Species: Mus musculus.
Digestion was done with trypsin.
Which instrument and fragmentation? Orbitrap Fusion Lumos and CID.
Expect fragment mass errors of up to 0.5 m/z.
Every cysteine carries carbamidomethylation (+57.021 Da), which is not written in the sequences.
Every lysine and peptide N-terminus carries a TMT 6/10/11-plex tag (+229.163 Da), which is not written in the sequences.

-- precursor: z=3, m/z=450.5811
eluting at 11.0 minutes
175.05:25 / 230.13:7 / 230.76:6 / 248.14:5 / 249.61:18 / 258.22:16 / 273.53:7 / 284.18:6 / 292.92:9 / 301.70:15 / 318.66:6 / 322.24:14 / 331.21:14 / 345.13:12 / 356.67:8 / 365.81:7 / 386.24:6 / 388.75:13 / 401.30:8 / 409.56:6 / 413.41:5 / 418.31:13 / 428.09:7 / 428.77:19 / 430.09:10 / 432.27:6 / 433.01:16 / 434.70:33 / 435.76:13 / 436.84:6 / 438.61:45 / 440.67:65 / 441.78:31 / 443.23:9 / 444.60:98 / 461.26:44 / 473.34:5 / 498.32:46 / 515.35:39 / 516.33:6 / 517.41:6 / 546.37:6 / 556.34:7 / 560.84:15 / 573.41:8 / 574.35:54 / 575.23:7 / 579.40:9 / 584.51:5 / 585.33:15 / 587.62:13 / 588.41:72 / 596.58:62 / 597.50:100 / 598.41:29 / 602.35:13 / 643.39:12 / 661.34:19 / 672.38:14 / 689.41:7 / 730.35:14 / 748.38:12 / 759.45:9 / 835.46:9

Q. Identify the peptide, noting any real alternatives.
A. SGSISSSPSRR, probability 0.99

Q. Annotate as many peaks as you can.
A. 444.60 -> precursor-H2O+++ | 588.41 -> b10++ | 574.35 -> b4 | 498.32 -> y4-NH3 | 461.26 -> b3 | 515.35 -> y4 | 175.05 -> y1 | 661.34 -> b5 | 258.22 -> y4++ | 585.33 -> y5-NH3 | 301.70 -> y5++ | 331.21 -> y2 | 672.38 -> y6-NH3 | 730.35 -> b6-H2O | 322.24 -> b5-H2O++ | 388.75 -> y7++ | 418.31 -> y3 or b7++ | 602.35 -> y5 | 643.39 -> b5-H2O | 748.38 -> b6 | 835.46 -> b7 | 443.23 -> b3-H2O | 579.40 -> b10-H2O++ | 575.23 -> b4 13C | 689.41 -> y6 | 365.81 -> b6-H2O++ | 556.34 -> b4-H2O | 516.33 -> y4 13C | 546.37 -> a4

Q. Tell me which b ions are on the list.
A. b3, b4, b5, b6, b7 and b10.